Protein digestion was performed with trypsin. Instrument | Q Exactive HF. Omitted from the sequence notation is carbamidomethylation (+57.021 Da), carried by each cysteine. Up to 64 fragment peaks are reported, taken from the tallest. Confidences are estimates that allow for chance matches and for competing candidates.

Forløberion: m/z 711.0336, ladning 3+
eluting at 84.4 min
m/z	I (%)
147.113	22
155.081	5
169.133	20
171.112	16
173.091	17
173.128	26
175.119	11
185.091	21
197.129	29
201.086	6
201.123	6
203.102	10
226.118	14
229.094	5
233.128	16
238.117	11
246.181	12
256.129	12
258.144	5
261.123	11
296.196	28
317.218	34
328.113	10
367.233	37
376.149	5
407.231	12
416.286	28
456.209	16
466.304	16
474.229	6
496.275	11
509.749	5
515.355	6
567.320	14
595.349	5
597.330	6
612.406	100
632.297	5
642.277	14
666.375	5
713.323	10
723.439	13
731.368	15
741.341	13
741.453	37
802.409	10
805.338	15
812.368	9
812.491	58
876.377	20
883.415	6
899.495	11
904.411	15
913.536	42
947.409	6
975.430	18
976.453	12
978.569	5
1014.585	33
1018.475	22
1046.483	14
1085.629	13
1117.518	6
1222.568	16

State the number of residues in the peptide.
Its length is 21 residues.

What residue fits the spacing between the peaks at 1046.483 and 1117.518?
Taking the difference yields 71.035, in agreement with alanine (A), residue mass 71.037.

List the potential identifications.
YPDDKDAVAAATTAEPVVAVK - 99%

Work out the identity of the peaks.
612.406: y6+, 812.491: y8+, 913.536: y9+, 741.453: y7+, 367.233: internal PVVA, 317.218: y3+, 1014.585: y10+, 197.129: internal PV, 416.286: y4+, 296.196: internal PVV, 147.113: y1+, 185.091: internal TT-H2O, 169.133: internal PV-CO, 975.430: b9+, 173.091: internal AT, 233.128: a2+, 456.209: internal PDDK, 466.304: internal PVVAV, 171.112: internal AV, 904.411: b8+, 805.338: b7+, 642.277: internal PDDKDA, 1046.483: b10+, 1085.629: y11+, 723.439: y7-H2O+, 246.181: y2+, 261.123: b2+, 203.102: internal TT, 328.113: internal PDD, 1117.518: b11+, 515.355: y5+, 201.086: internal AE, 376.149: b3+, 155.081: internal AT-H2O

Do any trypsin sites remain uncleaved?
1 (after K5).

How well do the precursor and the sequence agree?
Expected m/z 711.0354; deviation -2.6 ppm.